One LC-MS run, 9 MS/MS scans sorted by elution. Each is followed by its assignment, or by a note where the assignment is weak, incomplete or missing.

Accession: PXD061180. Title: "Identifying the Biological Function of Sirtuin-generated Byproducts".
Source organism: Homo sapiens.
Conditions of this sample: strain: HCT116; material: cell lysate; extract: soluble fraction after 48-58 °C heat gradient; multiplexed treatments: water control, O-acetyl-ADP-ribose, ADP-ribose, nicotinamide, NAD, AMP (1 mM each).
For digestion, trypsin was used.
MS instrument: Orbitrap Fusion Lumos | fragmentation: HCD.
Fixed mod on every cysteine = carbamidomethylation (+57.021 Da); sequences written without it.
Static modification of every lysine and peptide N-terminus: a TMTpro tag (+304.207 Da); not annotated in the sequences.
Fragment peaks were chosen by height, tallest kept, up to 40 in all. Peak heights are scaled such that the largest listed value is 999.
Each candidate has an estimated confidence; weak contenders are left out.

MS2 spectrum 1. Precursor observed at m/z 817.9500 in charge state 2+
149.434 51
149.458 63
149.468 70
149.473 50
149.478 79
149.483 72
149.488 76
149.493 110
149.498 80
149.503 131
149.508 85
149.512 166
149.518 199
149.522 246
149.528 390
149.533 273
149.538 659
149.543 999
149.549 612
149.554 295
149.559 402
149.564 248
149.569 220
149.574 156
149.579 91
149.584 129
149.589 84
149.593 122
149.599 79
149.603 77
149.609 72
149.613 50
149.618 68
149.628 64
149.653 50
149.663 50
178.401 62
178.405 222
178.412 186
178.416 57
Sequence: ANSHGGVCPK
P(correct): 0.60
Also possible: something unlisted - 0.40
Precursor neutral mass: 1633.885 Da
Assignments: -

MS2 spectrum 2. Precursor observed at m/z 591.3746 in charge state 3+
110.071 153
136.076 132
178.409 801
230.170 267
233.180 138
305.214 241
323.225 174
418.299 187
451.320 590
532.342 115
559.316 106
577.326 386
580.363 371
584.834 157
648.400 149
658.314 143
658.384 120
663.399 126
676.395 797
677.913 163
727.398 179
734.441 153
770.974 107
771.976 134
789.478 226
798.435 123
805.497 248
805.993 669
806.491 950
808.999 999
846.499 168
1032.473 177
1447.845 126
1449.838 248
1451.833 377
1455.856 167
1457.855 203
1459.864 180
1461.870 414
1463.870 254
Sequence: LNDIKEK
P(correct): 0.65
Also possible: something unlisted - 0.35
Precursor neutral mass: 1771.102 Da
Assignments: 305.214 whole tag, 418.299 b(1), 451.320 y(1), 532.342 b(2), 580.363 y(2), 677.913 y(6)^2

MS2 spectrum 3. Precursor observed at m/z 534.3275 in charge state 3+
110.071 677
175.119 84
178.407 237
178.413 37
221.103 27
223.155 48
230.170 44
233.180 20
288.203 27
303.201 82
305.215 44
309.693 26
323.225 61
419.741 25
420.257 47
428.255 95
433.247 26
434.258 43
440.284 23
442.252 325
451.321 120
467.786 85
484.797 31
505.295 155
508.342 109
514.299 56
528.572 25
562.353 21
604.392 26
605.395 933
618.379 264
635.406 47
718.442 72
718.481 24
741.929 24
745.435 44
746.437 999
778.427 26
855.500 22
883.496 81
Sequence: EALQHIPGK
P(correct): 0.99
Molecular formula: C60[13C]14H123N15[15N]4O19
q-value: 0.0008
Precursor neutral mass: 1599.961 Da
Order not shown by the fragments: none
Assignments: 110.071 H immonium, 303.201 y(3)^2, 305.215 whole tag, 433.247 b(5)-H2O^2, 434.258 b(1), 442.252 b(5)^2, 451.321 y(1), 505.295 b(2), 508.342 y(2), 605.395 y(3), 618.379 b(3), 718.442 a(4), 718.481 y(4), 746.437 b(4), 855.500 a(5), 883.496 b(5)

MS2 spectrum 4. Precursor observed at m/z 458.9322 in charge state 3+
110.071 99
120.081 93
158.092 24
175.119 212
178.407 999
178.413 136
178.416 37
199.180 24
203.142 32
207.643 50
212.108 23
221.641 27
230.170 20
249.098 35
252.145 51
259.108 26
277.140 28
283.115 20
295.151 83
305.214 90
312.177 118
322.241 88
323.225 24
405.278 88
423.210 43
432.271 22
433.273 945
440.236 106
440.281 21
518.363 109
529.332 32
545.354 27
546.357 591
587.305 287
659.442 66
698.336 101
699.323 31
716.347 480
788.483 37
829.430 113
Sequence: QLIEFQHR
P(correct): 0.99
Molecular formula: C56[13C]7H100N16[15N]2O16
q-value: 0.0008
Precursor neutral mass: 1373.775 Da
Order not shown by the fragments: none
Assignments: 110.071 H immonium, 120.081 F immonium, 158.092 y(1)-NH3, 175.119 y(1), 212.108 y(3)-NH3^2, 295.151 y(2)-NH3, 305.214 whole tag, 312.177 y(2), 405.278 a(1), 423.210 y(3)-NH3, 433.273 b(1), 440.236 y(3), 518.363 a(2), 529.332 b(2)-NH3, 546.357 b(2), 587.305 y(4), 659.442 b(3), 698.336 y(5)-H2O, 699.323 y(5)-NH3, 716.347 y(5), 788.483 b(4), 829.430 y(6)

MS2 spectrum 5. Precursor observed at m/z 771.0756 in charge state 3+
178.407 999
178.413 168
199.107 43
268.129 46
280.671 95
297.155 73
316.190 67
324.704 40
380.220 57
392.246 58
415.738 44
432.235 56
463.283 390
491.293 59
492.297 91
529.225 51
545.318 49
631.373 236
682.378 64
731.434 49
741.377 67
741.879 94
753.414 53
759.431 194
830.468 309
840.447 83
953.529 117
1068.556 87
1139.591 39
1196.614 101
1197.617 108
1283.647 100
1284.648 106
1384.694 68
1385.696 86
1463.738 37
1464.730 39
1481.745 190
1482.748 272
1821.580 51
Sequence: SAPAQAPTSGADLSAHLWAR
P(correct): 0.99
Molecular formula: C95[13C]7H160N28[15N]2O31
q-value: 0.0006
Precursor neutral mass: 2310.205 Da
Order not shown by the fragments: P3-A4, W18-R20
Assignments: 199.107 int. PT, 297.155 int. PAQ, 392.246 b(1), 432.235 y(3), 463.283 b(2), 529.225 int. PTSGAD, 545.318 y(4), 631.373 b(4), 682.378 y(5), 731.434 a(5), 741.377 y(14)^2, 741.879 y(14)^2 isotope, 753.414 y(6), 759.431 b(5), 830.468 b(6), 840.447 y(7), 953.529 y(8), 1068.556 y(9), 1139.591 y(10), 1196.614 y(11), 1197.617 y(11) isotope, 1283.647 y(12), 1284.648 y(12) isotope, 1384.694 y(13), 1385.696 y(13) isotope, 1463.738 y(14)-H2O, 1464.730 y(14)-NH3, 1481.745 y(14), 1482.748 y(14) isotope

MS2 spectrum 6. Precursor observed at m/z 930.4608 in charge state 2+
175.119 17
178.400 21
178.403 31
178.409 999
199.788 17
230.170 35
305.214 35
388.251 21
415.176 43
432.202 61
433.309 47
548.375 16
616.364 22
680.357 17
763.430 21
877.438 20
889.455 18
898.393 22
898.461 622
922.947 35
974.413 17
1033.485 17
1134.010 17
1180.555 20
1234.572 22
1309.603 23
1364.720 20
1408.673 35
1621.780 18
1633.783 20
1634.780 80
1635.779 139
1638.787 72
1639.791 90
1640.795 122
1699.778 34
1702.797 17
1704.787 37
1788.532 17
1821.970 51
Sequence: M(+15.99)VEFLQCTVPCR
P(correct): 0.90
Molecular formula: C73[13C]7H131N19[15N]2O23S3
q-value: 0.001
Precursor neutral mass: 1858.907 Da
Order not shown by the fragments: L5-V9, P10-C11
Assignments: 175.119 y(1), 305.214 whole tag, 415.176 y(3)-NH3, 432.202 y(3), 616.364 b(3)-CH4SO, 680.357 b(3), 763.430 b(4)-CH4SO, 898.461 parent-CH4SO^2, 1033.485 y(8), 1180.555 y(9), 1309.603 y(10), 1364.720 b(9)-CH4SO, 1408.673 y(11)

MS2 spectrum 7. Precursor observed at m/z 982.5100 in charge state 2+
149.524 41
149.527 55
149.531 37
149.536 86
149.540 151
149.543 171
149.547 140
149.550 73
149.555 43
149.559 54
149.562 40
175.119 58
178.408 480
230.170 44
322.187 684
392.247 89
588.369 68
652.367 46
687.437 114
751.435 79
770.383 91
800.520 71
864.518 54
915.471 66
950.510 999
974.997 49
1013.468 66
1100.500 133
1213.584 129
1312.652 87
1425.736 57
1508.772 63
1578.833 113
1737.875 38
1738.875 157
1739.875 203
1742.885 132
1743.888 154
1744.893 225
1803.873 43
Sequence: SM(+15.99)LVISGGEGYIDFR
P(correct): 0.99
Molecular formula: C81[13C]7H139N19[15N]2O27S
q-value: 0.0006
Precursor neutral mass: 1963.005 Da
Order not shown by the fragments: G7-E9, G10-D13
Assignments: 175.119 y(1), 322.187 y(2), 392.247 b(1), 588.369 b(3)-CH4SO, 652.367 b(3), 687.437 b(4)-CH4SO, 751.435 b(4), 770.383 y(6), 800.520 b(5)-CH4SO, 864.518 b(5), 950.510 parent-CH4SO^2, 1013.468 y(9), 1100.500 y(10), 1213.584 y(11), 1312.652 y(12), 1425.736 y(13), 1508.772 y(14)-CH4SO, 1578.833 b(13)-CH4SO

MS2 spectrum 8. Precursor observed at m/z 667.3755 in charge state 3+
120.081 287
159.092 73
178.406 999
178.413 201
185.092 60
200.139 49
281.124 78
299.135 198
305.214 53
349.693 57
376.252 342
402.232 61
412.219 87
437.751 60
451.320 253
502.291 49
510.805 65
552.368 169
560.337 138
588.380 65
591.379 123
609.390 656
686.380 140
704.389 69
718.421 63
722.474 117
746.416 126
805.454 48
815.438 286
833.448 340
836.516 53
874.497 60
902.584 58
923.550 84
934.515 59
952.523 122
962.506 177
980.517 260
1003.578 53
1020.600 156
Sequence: APSWSFPSNLGTK
P(correct): 0.99
Molecular formula: C80[13C]14H144N18[15N]4O25
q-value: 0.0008
Precursor neutral mass: 1999.105 Da
Order not shown by the fragments: P2-S3
Assignments: 120.081 F immonium, 159.092 W immonium, 185.092 int. PS, 281.124 int. PSN-H2O, 299.135 int. PSN, 305.214 whole tag, 376.252 b(1), 412.219 int. PSNL, 451.320 y(1), 502.291 y(7)-NH3^2, 510.805 y(7)^2, 552.368 y(2), 560.337 b(3), 591.379 y(3)-H2O, 609.390 y(3), 718.421 a(4), 722.474 y(4), 746.416 b(4), 805.454 a(5), 815.438 b(5)-H2O, 833.448 b(5), 836.516 y(5), 923.550 y(6), 952.523 a(6), 962.506 b(6)-H2O, 980.517 b(6), 1003.578 y(7)-NH3, 1020.600 y(7)

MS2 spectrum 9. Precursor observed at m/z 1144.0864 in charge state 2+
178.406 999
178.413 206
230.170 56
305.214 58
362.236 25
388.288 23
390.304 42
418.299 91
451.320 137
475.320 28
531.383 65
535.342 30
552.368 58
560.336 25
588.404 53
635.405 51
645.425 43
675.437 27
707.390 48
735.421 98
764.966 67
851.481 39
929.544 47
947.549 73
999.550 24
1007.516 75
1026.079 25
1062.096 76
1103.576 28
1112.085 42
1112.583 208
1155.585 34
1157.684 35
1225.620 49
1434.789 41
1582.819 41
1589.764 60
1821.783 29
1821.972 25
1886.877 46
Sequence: LLNCSDFAFTDM(+15.99)TK
P(correct): 0.99
Molecular formula: C88[13C]14H161N19[15N]4O31S2
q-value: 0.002
Precursor neutral mass: 2286.158 Da
Order not shown by the fragments: C4-D6, F7-A8, F9-M12
Assignments: 305.214 whole tag, 390.304 a(1), 418.299 b(1), 451.320 y(1), 531.383 b(2), 535.342 y(2)-NH3, 552.368 y(2), 635.405 y(3)-CH4SO, 645.425 b(3), 851.481 y(5)-CH4SO, 1007.516 b(6), 1112.085 parent-CH4SO^2, 1225.620 b(8)